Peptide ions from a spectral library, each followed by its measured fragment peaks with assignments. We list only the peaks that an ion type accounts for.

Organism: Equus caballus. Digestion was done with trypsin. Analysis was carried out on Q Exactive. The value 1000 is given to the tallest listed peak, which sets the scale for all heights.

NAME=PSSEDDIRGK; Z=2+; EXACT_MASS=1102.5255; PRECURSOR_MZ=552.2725
Peak m/z	RA	ion
129.10	235	y1-H2O
130.09	195	y1-NH3
147.11	210	y1
157.10	900	a2
167.08	253	b2-H2O
185.09	329	b2
473.32	749	y4
588.35	280	y5
703.37	280	y6
919.45	521	y8
1006.48	1000	y9
Confidence in the match: very strong, 99%